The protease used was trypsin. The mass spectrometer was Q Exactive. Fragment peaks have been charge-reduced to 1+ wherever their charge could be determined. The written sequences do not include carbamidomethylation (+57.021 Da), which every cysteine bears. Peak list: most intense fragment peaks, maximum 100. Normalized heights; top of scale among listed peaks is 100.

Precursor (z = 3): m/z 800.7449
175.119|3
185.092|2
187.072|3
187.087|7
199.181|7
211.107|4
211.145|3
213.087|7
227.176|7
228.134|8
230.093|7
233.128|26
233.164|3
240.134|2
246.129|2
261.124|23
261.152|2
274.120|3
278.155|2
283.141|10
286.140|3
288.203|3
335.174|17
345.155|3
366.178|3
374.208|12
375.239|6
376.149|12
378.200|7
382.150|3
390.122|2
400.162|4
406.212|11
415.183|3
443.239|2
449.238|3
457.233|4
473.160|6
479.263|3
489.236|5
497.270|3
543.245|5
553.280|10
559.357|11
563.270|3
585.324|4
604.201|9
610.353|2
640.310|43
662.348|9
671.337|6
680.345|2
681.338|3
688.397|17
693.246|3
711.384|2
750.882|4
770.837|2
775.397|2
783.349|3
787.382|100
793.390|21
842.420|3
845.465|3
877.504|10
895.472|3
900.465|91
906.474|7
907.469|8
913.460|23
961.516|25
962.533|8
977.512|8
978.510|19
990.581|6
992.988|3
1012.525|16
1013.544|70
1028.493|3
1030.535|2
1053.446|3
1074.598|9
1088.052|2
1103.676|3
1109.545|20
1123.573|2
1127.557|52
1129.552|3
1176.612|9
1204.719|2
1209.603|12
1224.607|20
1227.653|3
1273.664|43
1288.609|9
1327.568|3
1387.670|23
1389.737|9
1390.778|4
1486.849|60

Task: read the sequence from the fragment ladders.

For precursor m/z 800.7449 and charge 3+: neutral mass 2399.213 Da.

y ladder, read from the C-terminal end, beginning with water plus a proton (19.018):
y2 278.155: +259.137 = a gap that fits K + M (order open)
y3 335.174: +57.019 = G
y4 406.212: +71.038 = A
y5 553.280: +147.068 = F
y6 640.310: +87.030 = S
y7 787.382: +147.072 = F
y8 900.465: +113.083 = L/I
y9 1013.544: +113.079 = L/I
y10 1176.612: +163.068 = Y
y11 1273.664: +97.052 = P
MH+ exceeds the last y ion by 1126.56, corresponding to a gap, left open

b series, read from the N-terminus, beginning at a proton (1.007):
b 286.140: +285.133 = a gap that fits E + R, or V + W (order open)
b 415.183: +129.043 = E
b 543.245: +128.062 = Q
b 671.337: +128.092 = K
b 913.460: +242.123 = a gap that fits E + L/I, or K + N (order open)
b 1012.525: +99.065 = V
b 1127.557: +115.032 = D
b 1224.607: +97.050 = P
b 1387.670: +163.063 = Y

Partial sequence: [285.133 Da]EQK[242.123 Da]VDPYLLFSFAG[259.137 Da]. I and L are not distinguished.

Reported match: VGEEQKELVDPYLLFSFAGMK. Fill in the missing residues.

285.133 Da is VGE, whose residues add up to 285.132.
242.123 Da is EL, whose residues add up to 242.127.
259.137 Da is MK, whose residues add up to 259.135.
Whole peptide: calculated 2399.208 Da, measured 2399.213.

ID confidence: near certain
Matched peaks: 278.155 [y2 +MK], 335.174 [y3 +G], 406.212 [y4 +A], 553.280 [y5 +F], 640.310 [y6 +S], 787.382 [y7 +F], 900.465 [y8 +L], 1013.544 [y9 +L], 1176.612 [y10 +Y], 1273.664 [y11 +P], 286.140 [b3 +VGE], 415.183 [b4 +E], 543.245 [b5 +Q], 671.337 [b6 +K], 913.460 [b8 +EL], 457.233 [b8(2+)], 1012.525 [b9 +V], 1127.557 [b10 +D], 1224.607 [b11 +P], 1387.670 [b12 +Y], 750.882 [b13(2+) +L], 261.124 [y2-NH3], 783.349 [b7-NH3], 1109.545 [b10-H2O], 185.092 [DP-CO internal], 187.072 [GE internal], 199.181 [LL-CO internal], 213.087 [DP internal], 227.176 [LL internal], 374.208 [PYL internal], 376.149 [DPY internal], 489.236 [DPYL internal]